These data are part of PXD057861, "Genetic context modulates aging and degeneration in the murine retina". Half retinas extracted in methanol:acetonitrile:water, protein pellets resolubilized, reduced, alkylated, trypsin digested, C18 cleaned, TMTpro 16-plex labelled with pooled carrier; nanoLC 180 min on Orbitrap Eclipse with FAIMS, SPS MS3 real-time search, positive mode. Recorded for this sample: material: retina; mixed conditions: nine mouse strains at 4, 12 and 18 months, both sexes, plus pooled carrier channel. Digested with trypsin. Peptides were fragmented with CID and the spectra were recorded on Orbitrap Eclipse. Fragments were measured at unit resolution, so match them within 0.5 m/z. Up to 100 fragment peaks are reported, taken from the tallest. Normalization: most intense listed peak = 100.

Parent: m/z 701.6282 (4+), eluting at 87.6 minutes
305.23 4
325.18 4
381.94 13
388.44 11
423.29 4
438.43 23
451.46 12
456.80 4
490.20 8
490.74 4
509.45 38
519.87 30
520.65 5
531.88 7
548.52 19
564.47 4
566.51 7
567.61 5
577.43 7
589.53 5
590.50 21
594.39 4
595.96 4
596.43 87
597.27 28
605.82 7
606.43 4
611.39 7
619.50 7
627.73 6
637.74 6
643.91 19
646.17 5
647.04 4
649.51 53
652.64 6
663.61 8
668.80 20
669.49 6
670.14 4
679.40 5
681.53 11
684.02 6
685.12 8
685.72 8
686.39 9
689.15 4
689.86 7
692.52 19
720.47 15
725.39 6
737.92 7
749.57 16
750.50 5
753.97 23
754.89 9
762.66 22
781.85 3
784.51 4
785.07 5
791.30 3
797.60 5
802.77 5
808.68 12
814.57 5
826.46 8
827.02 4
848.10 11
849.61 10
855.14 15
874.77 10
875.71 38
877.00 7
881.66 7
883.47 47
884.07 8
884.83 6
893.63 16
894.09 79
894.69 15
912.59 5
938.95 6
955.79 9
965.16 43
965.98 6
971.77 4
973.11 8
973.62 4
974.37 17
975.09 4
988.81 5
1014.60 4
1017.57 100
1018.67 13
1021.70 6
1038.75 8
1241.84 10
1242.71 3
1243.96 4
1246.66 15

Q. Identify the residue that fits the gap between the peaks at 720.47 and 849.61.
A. Measured gap 129.14 versus residue mass 129.04: a match to glutamate (E).

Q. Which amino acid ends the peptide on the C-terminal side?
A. Arginine [R].

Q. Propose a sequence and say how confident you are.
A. [TMTpro]-LC[Carbamidomethyl]ALLYGDSGK[TMTpro]PAEGGGSVTSR
Assignment confidence: very strong

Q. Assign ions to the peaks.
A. b4^2 381.94; b5^2 438.43; y11^2 509.45; b7^2 548.52; y6 606.43; y17^3 643.91; b3 649.51; y18^3 681.53; y8 720.47; y13^2 753.97; b4 762.66; y14^2 797.60; y9 849.61; y15^2 855.14; y16-H2O^2 874.77; b5 875.71; y16^2 883.47; b11^2 894.09; y17^2 965.16; y11 1017.57; y11 iso1 1018.67; b6 1038.75

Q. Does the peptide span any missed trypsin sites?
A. There are none.

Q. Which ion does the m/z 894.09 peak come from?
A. The ion at m/z 894.09 is b11^2, corresponding to the first 11 residues (LCALLYGDSGK), charge 2+.